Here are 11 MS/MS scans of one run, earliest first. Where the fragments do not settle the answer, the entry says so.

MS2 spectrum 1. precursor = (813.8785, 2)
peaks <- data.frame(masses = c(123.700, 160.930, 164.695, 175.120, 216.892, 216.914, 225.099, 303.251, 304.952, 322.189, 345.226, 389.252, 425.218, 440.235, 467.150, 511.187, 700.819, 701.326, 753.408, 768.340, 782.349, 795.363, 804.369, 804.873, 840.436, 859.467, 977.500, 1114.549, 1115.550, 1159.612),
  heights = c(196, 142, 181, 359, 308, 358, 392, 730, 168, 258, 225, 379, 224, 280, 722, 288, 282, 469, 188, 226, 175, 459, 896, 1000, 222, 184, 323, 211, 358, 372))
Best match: SHGNDHHSK(prop)EHQR selected as M+2 [strong]
Molecular formula: C65H97N27O23
Backbone bonds with an ion: 7 of 12
Observed mass: 1625.742 Da (M+2 peak)
Peak annotations: 175.120: y1; 225.099: b2; 440.235: y3; 511.187: b5; 700.819: y11^2+; 701.326: y11^2+ isotope; 753.408: y5; 804.369: p-NH3^2+; 804.873: p-NH3^2+ isotope; 840.436: y6; 977.500: y7; 1114.549: y8; 1115.550: y8 isotope

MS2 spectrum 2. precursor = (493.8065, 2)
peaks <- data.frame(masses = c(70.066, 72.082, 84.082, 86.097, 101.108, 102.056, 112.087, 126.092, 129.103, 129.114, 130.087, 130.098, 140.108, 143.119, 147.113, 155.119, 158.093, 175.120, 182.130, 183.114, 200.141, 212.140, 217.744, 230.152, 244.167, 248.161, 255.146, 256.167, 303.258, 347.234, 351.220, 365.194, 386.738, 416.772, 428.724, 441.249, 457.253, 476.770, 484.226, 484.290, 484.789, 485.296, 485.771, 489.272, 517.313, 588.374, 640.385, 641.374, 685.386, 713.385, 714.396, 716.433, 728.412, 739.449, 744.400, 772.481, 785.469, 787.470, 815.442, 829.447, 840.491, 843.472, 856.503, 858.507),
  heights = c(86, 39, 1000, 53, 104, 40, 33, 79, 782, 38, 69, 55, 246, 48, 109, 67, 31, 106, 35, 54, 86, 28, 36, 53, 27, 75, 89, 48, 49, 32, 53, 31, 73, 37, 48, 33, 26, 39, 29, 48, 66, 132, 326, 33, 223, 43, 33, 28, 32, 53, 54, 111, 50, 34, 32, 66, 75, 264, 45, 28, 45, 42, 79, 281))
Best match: KAAGAGK(prop)VTK [strong]
Molecular formula: C43H79N13O13
Backbone bonds with an ion: 7 of 9
Observed mass: 985.598 Da
Peak annotations: 72.082: imm V; 84.082: imm K-NH3; 101.108: a1; 129.103: y1-H2O; 130.087: y1-NH3; 147.113: y1; 182.130: b2-H2O; 183.114: b2-NH3; 200.141: b2; 230.152: y2-H2O; 248.161: y2; 347.234: y3; 485.296: p-NH3^2+; 588.374: y5; 640.385: b7; 716.433: y7; 739.449: b8; 787.470: y8; 840.491: b9; 858.507: y9

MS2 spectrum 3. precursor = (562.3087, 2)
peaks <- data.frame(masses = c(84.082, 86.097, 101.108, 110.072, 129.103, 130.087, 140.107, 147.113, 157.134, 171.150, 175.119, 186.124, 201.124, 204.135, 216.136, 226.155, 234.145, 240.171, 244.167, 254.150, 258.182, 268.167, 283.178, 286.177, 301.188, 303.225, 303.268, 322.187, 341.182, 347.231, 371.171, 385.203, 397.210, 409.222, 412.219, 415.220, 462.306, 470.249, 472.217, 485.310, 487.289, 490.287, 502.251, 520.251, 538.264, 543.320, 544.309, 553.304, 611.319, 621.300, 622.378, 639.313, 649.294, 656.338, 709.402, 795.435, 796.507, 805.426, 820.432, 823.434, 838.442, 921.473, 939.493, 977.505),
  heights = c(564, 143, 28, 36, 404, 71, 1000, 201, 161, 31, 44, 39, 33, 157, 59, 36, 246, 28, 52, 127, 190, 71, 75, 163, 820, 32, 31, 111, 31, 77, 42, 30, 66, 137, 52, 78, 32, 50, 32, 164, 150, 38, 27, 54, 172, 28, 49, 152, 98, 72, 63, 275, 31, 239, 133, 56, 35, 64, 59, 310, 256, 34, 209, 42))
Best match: (prop)-KTESHK(prop)PGK [weak]; K(prop)TESHK(prop)PGK [weak]
Too few site-determining ions to place the modification firmly.
Observed mass: 1122.603 Da
Peak annotations under the best match: 84.082: imm K-NH3; 101.108: imm K; 110.072: imm H; 129.103: y1-H2O; 130.087: y1-NH3; 147.113: y1; 157.134: a1; 186.124: y2-H2O; 204.135: y2; 258.182: a2; 268.167: b2-H2O; 283.178: y3-H2O; 286.177: b2; 301.188: y3; 322.187: HK(prop) internal; 397.210: b3-H2O; 409.222: SHK(prop) internal; 412.219: b6^2+; 415.220: b3; 470.249: y8^2+; 485.310: y4; 502.251: b4; 538.264: ESHK(prop) internal; 553.304: p-H2O^2+; 611.319: a5; 621.300: b5-H2O; 639.313: b5; 709.402: y6; 795.435: a6; 805.426: b6-H2O; 820.432: y7-H2O; 823.434: b6; 838.442: y7; 921.473: y8-H2O; 939.493: y8; 977.505: b8

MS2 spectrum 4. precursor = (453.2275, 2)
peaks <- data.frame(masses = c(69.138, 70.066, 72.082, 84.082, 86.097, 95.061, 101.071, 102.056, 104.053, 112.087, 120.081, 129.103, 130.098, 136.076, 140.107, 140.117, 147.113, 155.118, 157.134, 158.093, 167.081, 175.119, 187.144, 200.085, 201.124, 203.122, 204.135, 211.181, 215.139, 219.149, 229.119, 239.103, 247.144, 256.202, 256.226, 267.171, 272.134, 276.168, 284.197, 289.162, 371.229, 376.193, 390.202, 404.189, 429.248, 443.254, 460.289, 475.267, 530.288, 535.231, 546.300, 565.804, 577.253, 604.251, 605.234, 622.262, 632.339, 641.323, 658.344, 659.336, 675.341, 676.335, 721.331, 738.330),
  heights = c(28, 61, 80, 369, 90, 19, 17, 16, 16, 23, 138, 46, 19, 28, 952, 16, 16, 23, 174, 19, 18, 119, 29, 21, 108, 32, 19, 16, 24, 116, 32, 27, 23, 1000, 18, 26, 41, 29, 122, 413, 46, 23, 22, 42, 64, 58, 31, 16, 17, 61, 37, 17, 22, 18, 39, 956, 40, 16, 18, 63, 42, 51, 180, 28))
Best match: K(prop)VSMDNR [strong]
Molecular formula: C36H64N12O13S
Backbone bonds with an ion: 6 of 6
Observed mass: 904.440 Da
Peak annotations: 72.082: imm V; 104.053: imm M; 112.087: imm R-NH3; 157.134: a1; 158.093: y1-NH3; 175.119: y1; 256.202: a2; 267.171: b2-NH3; 272.134: y2-NH3; 284.197: b2; 289.162: y2; 371.229: b3; 404.189: y3; 535.231: y4; 604.251: y5-H2O; 605.234: y5-NH3; 622.262: y5; 721.331: y6

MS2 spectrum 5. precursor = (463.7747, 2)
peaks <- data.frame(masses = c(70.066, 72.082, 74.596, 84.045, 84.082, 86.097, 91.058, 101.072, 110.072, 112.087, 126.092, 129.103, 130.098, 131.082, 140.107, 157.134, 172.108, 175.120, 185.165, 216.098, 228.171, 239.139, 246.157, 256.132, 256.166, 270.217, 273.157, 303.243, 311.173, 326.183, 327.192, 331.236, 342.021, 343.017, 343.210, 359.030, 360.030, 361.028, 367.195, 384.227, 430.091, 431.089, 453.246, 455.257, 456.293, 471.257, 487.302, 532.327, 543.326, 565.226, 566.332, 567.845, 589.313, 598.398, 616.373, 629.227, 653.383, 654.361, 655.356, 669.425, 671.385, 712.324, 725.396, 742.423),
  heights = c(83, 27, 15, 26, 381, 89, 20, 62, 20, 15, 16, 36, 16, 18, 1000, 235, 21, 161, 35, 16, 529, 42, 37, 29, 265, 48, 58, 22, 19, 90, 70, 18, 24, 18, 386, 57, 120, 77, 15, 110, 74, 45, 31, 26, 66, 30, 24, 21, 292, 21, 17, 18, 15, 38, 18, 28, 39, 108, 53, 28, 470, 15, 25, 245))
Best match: K(prop)AQSIPAR [moderate]; (prop)-KAQSIPAR [very weak]
Too few site-determining ions to place the modification firmly.
Observed mass: 925.535 Da
Peak annotations under the best match: 70.066: imm P; 84.045: imm Q-NH3; 86.097: imm L/I; 101.072: imm Q; 112.087: imm R-NH3; 157.134: a1; 175.120: y1; 216.098: QS internal; 228.171: a2; 239.139: b2-NH3; 246.157: y2; 256.166: b2; 326.183: y3-NH3; 327.192: y6-H2O^2+; 343.210: y3; 367.195: b3-NH3; 384.227: b3; 453.246: b4-H2O; 455.257: p-NH3^2+; 456.293: y4; 471.257: b4; 543.326: y5; 566.332: b5-H2O; 654.361: y6-NH3; 671.385: y6; 725.396: y7-NH3; 742.423: y7

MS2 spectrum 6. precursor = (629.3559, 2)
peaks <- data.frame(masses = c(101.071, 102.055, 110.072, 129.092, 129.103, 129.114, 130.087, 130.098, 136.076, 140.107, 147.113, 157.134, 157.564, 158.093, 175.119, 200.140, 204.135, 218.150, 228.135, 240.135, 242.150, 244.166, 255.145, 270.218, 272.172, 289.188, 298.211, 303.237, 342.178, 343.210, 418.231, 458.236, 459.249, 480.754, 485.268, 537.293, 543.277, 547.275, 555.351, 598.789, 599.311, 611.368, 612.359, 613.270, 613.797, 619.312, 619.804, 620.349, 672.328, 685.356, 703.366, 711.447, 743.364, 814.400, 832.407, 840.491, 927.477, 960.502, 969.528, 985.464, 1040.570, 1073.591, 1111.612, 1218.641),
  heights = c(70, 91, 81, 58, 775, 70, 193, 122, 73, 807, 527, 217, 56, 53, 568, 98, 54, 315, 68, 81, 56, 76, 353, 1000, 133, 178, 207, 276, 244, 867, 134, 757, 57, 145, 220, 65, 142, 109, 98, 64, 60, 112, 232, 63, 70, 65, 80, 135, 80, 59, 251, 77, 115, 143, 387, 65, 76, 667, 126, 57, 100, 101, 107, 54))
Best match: K(prop)IKEGVEEAAK [strong]
Molecular formula: C55H96N14O19
Backbone bonds with an ion: 9 of 10
Observed mass: 1256.697 Da
Peak annotations: 102.055: imm E; 129.103: y1-H2O; 130.087: y1-NH3; 147.113: y1; 157.134: a1; 200.140: y2-H2O; 218.150: y2; 270.218: a2; 289.188: y3; 298.211: b2; 418.231: y4; 480.754: y9^2+; 485.268: b8^2+; 537.293: y10^2+; 547.275: y5; 555.351: b4; 620.349: p-H2O^2+; 685.356: y7-H2O; 703.366: y7; 711.447: b6; 814.400: y8-H2O; 832.407: y8; 840.491: b7; 960.502: y9; 969.528: b8; 1040.570: b9; 1073.591: y10; 1111.612: b10

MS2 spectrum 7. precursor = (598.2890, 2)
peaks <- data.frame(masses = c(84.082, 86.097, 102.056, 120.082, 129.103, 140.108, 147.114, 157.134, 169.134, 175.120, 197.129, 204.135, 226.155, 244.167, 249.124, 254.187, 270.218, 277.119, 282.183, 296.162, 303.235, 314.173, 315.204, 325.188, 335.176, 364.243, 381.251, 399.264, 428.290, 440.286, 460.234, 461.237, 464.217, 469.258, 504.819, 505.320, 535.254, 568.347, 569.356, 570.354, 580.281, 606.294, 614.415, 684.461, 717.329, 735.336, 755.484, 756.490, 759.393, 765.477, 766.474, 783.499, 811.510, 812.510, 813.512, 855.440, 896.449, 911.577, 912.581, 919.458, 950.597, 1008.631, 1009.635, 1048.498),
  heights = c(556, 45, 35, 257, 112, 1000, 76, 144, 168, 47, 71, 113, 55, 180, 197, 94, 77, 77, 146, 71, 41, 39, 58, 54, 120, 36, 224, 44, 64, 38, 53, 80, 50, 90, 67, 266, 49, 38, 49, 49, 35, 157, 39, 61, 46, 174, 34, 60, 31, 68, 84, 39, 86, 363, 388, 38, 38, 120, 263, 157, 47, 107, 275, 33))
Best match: FEK(prop)EAAEMGK [strong]
Molecular formula: C52H82N12O18S
Backbone bonds with an ion: 9 of 9
Observed mass: 1194.563 Da
Peak annotations: 84.082: imm K-NH3; 102.056: imm E; 120.082: imm F; 129.103: y1-H2O; 147.114: y1; 204.135: y2; 249.124: a2; 277.119: b2; 335.176: y3; 460.234: y8^2+; 461.237: b3; 464.217: y4; 535.254: y5; 606.294: y6; 717.329: y7-H2O; 735.336: y7; 919.458: y8; 1048.498: y9

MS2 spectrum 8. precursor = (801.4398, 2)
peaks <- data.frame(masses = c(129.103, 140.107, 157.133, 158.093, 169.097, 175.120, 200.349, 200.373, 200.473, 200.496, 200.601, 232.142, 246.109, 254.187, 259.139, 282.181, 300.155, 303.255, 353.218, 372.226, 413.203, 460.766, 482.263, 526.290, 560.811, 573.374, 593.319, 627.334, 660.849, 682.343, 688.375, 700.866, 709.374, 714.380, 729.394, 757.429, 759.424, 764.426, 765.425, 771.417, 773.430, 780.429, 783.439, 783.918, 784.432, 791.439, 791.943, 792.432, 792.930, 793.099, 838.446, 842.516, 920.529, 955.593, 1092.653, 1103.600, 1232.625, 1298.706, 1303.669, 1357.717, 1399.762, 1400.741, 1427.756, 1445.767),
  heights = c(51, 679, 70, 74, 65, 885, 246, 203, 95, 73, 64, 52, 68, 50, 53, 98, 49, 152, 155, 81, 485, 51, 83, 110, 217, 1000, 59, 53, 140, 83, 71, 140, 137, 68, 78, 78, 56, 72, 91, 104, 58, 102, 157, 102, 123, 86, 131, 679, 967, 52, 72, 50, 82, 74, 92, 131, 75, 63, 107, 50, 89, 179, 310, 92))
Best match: K(prop)PAEAERYK(prop)LER [strong]
Molecular formula: C71H116N20O22
Backbone bonds with an ion: 9 of 11
Observed mass: 1600.865 Da
Peak annotations: 157.133: a1; 158.093: y1-NH3; 169.097: PA internal; 175.120: y1; 254.187: a2; 282.181: b2; 353.218: b3; 460.766: y6^2+; 482.263: b4; 560.811: y8^2+; 593.319: b9^2+; 660.849: y10^2+; 682.343: b6; 700.866: y11-NH3^2+; 709.374: y11^2+; 714.380: b11^2+; 764.426: y5; 792.432: p-H2O^2+; 792.930: p-NH3^2+; 838.446: b7; 920.529: y6; 1103.600: y8-NH3; 1232.625: y9-NH3; 1298.706: b10; 1303.669: y10-NH3; 1399.762: a11; 1400.741: y11-NH3; 1427.756: b11

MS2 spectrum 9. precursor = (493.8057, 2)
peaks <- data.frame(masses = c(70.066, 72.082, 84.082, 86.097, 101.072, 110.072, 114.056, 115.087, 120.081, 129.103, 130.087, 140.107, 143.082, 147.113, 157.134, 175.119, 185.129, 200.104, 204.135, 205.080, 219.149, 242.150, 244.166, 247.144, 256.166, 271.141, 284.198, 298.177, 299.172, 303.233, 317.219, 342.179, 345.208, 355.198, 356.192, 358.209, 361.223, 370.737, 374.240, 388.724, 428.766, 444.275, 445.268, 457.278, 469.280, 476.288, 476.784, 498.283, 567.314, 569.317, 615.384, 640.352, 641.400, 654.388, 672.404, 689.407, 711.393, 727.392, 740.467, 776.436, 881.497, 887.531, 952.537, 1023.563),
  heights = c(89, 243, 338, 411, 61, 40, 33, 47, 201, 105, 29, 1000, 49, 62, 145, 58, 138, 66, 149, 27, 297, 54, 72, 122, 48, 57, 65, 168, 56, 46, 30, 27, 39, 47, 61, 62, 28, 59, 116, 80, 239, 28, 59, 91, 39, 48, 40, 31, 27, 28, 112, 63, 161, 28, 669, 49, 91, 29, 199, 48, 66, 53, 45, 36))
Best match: VFVK(prop)VNPK [strong]
Molecular formula: C48H79N11O11
Backbone bonds with an ion: 7 of 7
Observed mass: 985.597 Da
Peak annotations: 70.066: imm P; 72.082: imm V; 84.082: imm K-NH3; 120.081: imm F; 129.103: y1-H2O; 130.087: y1-NH3; 147.113: y1; 219.149: a2; 244.166: y2; 247.144: b2; 358.209: y3; 370.737: y6^2+; 444.275: y7^2+; 457.278: y4; 641.400: y5; 740.467: y6; 887.531: y7

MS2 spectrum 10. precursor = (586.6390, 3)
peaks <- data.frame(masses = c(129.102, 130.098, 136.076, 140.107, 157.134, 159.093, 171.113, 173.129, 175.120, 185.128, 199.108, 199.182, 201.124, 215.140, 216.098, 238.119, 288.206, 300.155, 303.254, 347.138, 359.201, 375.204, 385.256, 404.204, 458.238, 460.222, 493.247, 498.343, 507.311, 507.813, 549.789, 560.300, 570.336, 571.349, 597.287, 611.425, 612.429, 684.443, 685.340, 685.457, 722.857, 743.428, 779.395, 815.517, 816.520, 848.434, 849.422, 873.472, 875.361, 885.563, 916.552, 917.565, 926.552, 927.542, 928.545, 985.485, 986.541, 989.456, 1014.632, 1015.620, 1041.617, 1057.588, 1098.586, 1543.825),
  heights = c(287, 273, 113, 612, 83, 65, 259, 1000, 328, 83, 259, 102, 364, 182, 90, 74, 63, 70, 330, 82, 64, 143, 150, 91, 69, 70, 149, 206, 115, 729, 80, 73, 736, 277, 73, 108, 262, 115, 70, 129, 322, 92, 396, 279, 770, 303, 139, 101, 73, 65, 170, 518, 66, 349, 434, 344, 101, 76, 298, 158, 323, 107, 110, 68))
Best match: SLLSQMLHYDPNK(prop)R [strong]
Molecular formula: C77H124N22O23S
Backbone bonds with an ion: 7 of 13
Observed mass: 1756.895 Da
Peak annotations: 136.076: imm Y; 173.129: a2; 175.120: y1; 201.124: b2; 347.138: SQM internal; 460.222: LSQM internal; 493.247: y7^2+; 549.789: y8^2+; 570.336: y4; 722.857: y11^2+; 779.395: y12^2+; 848.434: y6; 985.485: y7

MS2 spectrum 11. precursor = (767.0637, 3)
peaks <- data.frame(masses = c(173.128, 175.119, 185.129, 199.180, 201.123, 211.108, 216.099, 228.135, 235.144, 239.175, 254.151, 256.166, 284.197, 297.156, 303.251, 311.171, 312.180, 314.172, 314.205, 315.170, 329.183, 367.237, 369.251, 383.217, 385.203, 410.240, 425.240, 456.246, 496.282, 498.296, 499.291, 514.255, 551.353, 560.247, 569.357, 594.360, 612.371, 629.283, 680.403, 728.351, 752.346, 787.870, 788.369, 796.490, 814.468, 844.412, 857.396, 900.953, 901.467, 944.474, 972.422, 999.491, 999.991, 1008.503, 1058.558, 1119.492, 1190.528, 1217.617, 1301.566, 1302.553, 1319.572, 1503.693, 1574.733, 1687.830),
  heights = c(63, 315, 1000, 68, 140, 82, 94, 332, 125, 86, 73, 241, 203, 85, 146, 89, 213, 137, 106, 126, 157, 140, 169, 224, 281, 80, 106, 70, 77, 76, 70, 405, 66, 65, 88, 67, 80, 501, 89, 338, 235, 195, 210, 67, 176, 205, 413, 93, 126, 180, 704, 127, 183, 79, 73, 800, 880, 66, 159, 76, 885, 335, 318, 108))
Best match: ALVQSLLAK(prop)EAFDEVDMAHR [strong]
Molecular formula: C101H163N27O32S
Backbone bonds with an ion: 18 of 19
Observed mass: 2298.169 Da
Peak annotations: 173.128: SL-CO internal; 175.119: y1; 185.129: b2; 201.123: SL internal; 216.099: QS internal; 228.135: VQ internal; 256.166: AK(prop) internal; 284.197: b3; 311.171: QSL-H2O internal; 312.180: y2; 314.172: K(prop)E internal; 314.205: SLL internal; 329.183: QSL internal; 369.251: LAK(prop) internal; 383.217: y3; 456.246: AK(prop)EA internal; 498.296: LAK(prop)E internal; 499.291: b5; 514.255: y4; 560.247: y9^2+; 594.360: b6-H2O; 612.371: b6; 629.283: y5; 728.351: y6; 752.346: y12^2+; 787.870: y13^2+; 788.369: y13^2+ isotope; 796.490: b8; 844.412: y14^2+; 857.396: y7; 900.953: y15^2+; 944.474: y16^2+; 972.422: y8; 999.491: y17-H2O^2+; 999.991: y17-NH3^2+; 1008.503: y17^2+; 1119.492: y9; 1190.528: y10; 1301.566: y11-H2O; 1302.553: y11-NH3; 1319.572: y11; 1503.693: y12; 1574.733: y13; 1687.830: y14

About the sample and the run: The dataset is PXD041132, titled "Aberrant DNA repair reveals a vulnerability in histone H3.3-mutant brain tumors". In terms of species, the sample is from Homo sapiens. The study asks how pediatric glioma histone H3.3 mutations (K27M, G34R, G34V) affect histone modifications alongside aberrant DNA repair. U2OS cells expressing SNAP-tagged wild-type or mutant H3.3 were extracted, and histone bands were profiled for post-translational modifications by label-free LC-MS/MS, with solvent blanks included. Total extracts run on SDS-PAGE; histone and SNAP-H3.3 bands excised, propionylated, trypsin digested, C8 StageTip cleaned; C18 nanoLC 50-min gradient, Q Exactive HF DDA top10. Experimental condition: strain: U2OS; material: cells (histone gel bands from total extract). Cleavage enzyme: trypsin. MS/MS on Q Exactive HF, fragmentation by HCD.